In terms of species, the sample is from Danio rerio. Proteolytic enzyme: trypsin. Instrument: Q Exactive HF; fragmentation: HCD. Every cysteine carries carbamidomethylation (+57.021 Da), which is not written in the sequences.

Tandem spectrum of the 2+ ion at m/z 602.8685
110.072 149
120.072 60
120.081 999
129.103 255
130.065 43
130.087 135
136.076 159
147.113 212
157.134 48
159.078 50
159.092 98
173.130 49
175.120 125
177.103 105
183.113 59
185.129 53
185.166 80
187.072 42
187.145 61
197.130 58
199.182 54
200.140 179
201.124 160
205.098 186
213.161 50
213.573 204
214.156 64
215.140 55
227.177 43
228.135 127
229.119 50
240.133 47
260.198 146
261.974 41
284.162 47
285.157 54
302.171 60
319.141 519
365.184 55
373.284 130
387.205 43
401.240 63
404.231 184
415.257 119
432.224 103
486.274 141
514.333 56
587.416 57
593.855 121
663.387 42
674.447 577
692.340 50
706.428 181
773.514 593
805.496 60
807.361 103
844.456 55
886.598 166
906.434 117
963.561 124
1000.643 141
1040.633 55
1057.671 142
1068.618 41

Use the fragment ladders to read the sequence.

Precursor: m/z 602.8685; charge: 2+; neutral mass: 1203.722 Da.

Starting from water plus a proton (19.018), the y series reads from the C-terminus:
y1 147.113: +128.095 = K
y2 260.198: +113.085 = L/I
y3 373.284: +113.086 = L/I
y5 587.416: +214.132 = a gap, perhaps L/I + T
y6 674.447: +87.031 = S
y7 773.514: +99.067 = V
y8 886.598: +113.084 = L/I
y9 1000.643: +114.045 = N
y10 1057.671: +57.028 = G
Subtract the last y ion from the whole peptide (MH+): 147.06 = F

b series (read from the N-terminus; start 1.007, a proton):
b2 205.098: +204.091 = a gap, perhaps F + G
b3 319.141: +114.043 = N
b4 432.224: +113.083 = L/I

So far the sequence reads FGNLVS[214.132]LLK, with masses in place of the unread parts. Any L could be I.

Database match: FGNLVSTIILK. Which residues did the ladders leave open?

214.132: TI, 214.132 by calculation
Whole peptide: calculated 1203.723 Da, measured 1203.722.

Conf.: confident, 99%
Peak assignments: 120.08 [immonium F], 129.10 [y1-H2O], 130.09 [y1-NH3], 147.11 [y1], 177.10 [a2], 185.17 [int. LV-CO], 187.15 [int. TI-CO], 197.13 [int. TI-H2O], 199.18 [int. II-CO], 200.14 [int. NL-CO], 205.10 [b2], 213.16 [int. LV], 215.14 [int. TI], 227.18 [int. II], 228.14 [int. NL], 260.20 [y2], 284.16 [int. STI-H2O], 285.16 [int. GNL], 302.17 [int. STI], 319.14 [b3], 373.28 [y3], 401.24 [int. LVST], 404.23 [a4], 415.26 [int. STII], 432.22 [b4], 587.42 [y5], 674.45 [y6], 773.51 [y7], 886.60 [y8], 1000.64 [y9], 1057.67 [y10]